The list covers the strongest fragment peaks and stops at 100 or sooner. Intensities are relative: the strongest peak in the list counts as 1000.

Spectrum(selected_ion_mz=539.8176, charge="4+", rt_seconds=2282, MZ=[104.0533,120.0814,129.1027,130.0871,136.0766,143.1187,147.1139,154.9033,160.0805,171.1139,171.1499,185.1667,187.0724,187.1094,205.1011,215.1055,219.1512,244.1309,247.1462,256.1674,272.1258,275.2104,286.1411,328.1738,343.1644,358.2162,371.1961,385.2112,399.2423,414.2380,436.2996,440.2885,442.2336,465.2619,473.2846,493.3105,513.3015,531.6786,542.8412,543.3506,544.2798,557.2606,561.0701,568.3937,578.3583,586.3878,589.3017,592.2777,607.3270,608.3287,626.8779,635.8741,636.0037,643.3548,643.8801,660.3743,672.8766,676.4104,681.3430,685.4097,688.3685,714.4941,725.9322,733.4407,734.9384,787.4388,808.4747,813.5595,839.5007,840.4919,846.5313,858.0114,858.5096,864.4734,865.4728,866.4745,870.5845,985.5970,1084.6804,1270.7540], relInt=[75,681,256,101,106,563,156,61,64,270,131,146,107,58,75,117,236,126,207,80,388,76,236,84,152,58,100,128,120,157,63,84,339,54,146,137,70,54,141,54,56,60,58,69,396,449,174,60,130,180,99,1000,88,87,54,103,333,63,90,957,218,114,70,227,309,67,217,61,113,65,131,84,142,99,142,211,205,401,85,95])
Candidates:
#1 AVDGVVFVVDAVDGVKPLTKK, confident
Modified residues: none | Calculated monoisotopic mass: 2155.2253 Da | Precursor error: +7.4 ppm | Intensity explained: 72% | Backbone bonds with an ion: 17 of 20 | Observed mass: 2155.241 Da | Order not shown by the fragments: A1-V2, P17-T19
Peak identities: 120.0814 is imm. F; 129.1027 is y(1)-H2O; 130.0871 is y(1)-NH3; 143.1187 is a(2); 147.1139 is y(1); 171.1139 is b(2); 187.0724 is int DA; 187.1094 is int VD-CO; 215.1055 is int VD; 219.1512 is int VF-CO; 247.1462 is int VF; 256.1674 is int GVV; 272.1258 is int VDG; 275.2104 is y(2); 286.1411 is b(3); 343.1644 is b(4); 371.1961 is int VDGV; 385.2112 is int VVDA; 414.2380 is a(5); 440.2885 is int KPLT; 442.2336 is b(5); 493.3105 is y(9)^2; 542.8412 is y(10)^2; 568.3937 is y(5)-H2O; 578.3583 is y(11)^2; 586.3878 is y(5); 626.8779 is y(12)-H2O^2; 635.8741 is y(12)^2; 660.3743 is a(7); 676.4104 is y(13)-H2O^2; 685.4097 is y(13)^2; 688.3685 is b(7); 714.4941 is y(6); 725.9322 is y(14)-H2O^2; 734.9384 is y(14)^2; 787.4388 is b(8); 808.4747 is y(15)^2; 813.5595 is y(7); 858.0114 is y(16)^2; 858.5096 is y(16)^2 isotope; 870.5845 is y(8); 985.5970 is y(9); 1084.6804 is y(10); 1270.7540 is y(12)

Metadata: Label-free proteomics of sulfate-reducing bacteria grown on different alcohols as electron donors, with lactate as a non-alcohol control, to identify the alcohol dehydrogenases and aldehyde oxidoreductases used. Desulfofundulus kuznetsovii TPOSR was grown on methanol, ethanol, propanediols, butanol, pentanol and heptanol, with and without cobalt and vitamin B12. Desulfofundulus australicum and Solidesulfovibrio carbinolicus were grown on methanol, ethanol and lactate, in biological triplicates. Conditions of this sample: material: cells; genotype: wild type; treatment: electron donor: methanol; dose: 20 mM; medium: sulfate basal medium with cobalt and vitamin B12; time: mid-exponential phase. The proteins underwent trypsin digestion. Instrument: Orbitrap Exploris 480 (fragmentation by HCD).